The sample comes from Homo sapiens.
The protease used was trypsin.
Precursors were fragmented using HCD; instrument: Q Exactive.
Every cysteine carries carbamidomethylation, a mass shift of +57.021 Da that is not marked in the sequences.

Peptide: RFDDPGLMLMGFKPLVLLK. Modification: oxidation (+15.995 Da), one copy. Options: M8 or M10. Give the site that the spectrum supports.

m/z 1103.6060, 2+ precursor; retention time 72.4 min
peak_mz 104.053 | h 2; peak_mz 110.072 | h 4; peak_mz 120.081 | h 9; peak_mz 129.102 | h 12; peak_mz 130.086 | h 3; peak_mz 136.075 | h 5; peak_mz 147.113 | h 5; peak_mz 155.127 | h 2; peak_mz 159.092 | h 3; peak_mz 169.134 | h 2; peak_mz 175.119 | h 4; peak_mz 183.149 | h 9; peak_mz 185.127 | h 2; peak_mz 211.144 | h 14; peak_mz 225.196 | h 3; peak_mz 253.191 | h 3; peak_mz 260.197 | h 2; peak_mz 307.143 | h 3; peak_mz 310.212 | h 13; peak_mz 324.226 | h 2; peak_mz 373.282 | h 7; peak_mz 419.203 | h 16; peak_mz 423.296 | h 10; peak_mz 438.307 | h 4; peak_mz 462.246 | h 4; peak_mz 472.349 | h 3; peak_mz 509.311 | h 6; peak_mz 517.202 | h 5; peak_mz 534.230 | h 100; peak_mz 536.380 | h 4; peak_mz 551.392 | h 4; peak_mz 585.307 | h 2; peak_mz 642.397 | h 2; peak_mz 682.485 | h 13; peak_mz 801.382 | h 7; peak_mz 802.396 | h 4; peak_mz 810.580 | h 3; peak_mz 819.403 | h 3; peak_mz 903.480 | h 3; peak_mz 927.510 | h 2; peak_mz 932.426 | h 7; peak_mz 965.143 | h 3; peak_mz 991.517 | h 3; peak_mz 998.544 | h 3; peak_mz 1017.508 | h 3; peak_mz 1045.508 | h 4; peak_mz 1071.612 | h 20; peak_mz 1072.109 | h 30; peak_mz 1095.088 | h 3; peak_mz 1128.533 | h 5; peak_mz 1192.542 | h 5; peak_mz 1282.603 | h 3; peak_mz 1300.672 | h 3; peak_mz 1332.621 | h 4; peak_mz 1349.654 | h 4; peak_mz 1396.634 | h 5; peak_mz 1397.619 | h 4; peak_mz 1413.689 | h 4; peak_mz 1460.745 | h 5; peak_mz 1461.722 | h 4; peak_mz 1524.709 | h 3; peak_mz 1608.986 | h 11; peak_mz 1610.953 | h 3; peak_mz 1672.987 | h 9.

M10, not M8, is consistent with b8 at 932.426 and b9 at 1045.508. Localized to M10: RFDDPGLMLM[Oxidation]GFKPLVLLK.

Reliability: firm, 99%
Fragment ions: 534.230 (b4), 1072.109 (precursor-CH4SO++ isotope), 1071.612 (precursor-CH4SO++), 419.203 (b3), 211.144 (PL internal), 682.485 (y6), 310.212 (PLV internal), 129.102 (y1-H2O), 1608.986 (y15-CH4SO), 423.296 (PLVL internal), 183.149 (PL-CO internal), 120.081 (imm F), 1672.987 (y15), 801.382 (b7), 932.426 (b8), 373.282 (y3), 517.202 (b4-NH3), 147.113 (y1), 1192.542 (b10), 1396.634 (b12), 802.396 (b14-H2O++), 536.380 (PLVLL internal), 1045.508 (b9), 438.307 (KPLV internal), 472.349 (y4), 810.580 (y7), 130.086 (y1-NH3), 1095.088 (precursor-NH3++), 260.197 (y2), 104.053 (imm M)